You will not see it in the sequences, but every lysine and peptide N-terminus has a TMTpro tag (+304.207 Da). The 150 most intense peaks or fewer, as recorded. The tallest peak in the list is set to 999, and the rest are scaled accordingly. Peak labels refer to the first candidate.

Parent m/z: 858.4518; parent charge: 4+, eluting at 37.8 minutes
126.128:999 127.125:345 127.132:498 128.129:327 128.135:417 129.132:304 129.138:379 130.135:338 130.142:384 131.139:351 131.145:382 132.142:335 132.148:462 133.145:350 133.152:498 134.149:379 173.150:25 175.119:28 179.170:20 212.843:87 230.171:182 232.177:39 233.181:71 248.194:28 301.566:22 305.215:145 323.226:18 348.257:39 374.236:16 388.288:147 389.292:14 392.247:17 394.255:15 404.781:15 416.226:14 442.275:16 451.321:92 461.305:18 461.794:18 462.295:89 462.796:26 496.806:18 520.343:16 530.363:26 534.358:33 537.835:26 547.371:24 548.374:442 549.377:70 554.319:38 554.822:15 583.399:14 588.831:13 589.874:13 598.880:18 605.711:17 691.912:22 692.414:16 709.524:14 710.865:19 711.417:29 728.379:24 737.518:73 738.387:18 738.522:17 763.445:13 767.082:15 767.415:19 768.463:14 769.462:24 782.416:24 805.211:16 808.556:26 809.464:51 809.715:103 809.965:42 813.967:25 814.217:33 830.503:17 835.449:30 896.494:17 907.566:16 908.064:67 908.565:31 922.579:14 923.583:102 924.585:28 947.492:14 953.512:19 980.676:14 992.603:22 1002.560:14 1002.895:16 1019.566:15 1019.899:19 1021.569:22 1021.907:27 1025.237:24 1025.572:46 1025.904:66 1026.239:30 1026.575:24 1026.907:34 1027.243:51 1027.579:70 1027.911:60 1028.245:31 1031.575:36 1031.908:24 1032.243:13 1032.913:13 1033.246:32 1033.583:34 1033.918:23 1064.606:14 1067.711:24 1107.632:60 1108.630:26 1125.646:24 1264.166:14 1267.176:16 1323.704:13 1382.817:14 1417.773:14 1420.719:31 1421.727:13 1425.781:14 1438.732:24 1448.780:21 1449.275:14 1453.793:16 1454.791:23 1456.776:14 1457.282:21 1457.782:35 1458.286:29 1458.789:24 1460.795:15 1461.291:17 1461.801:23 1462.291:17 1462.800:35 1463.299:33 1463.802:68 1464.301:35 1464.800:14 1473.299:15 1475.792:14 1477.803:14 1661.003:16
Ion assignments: 451.321 y1 +K; 548.374 y2 +P; 980.676 y3 +K; 1067.711 y4 +S; 534.358 y4^2; 598.880 y5^2 +E; 1382.817 y7 +GE; 691.912 y7^2; 908.064 y8^2 +K; 605.711 y8^3; 737.518 b1 +K; 808.556 b2 +A; 404.781 b2^2; 923.583 b3 +D; 462.295 b3^2; 530.363 y2-18; 589.874 y5-18^2; 1064.606 y11-98^2; 992.603 b4-98; 496.806 b4-98^2; 1107.632 b5-98; 554.319 b5-98^2; 709.524 a1; 305.215 intact tag; 126.128 tag reporter; 127.125 tag reporter; 127.132 tag reporter; 128.129 tag reporter; 128.135 tag reporter; 129.132 tag reporter; 129.138 tag reporter; 130.135 tag reporter; 130.142 tag reporter; 131.139 tag reporter; 131.145 tag reporter; 132.142 tag reporter; 132.148 tag reporter; 133.145 tag reporter; 133.152 tag reporter; 134.149 tag reporter; 462.796 b3^2+i; 549.377 y2+i; 554.822 b5-98^2+i; 692.414 y7^2+i; 738.522 b1+i; 908.565 y8^2+i; 924.585 b3+i; 1108.630 b5-98+i
Potential peptides:
#1 KADS[+79.9663]DS[+79.9663]EDKGEESKPK (secure)
Precursor error: +0.9 ppm; Share of listed intensity explained: 74%; Cleavages seen: 10 of 15; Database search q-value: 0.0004; From protein: Chromobox protein homolog 1 (Cbx1, P83917); Position in protein: 86-101; Species: Mus musculus; Precursor neutral mass: 3429.778 Da; Order not fixed by the main ion series: S4-D8, G10-E11

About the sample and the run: Origin (species): Mus musculus. The sample: material: brain. Digestion: trypsin. Spectra were acquired by HCD fragmentation; the instrument was Q Exactive HF.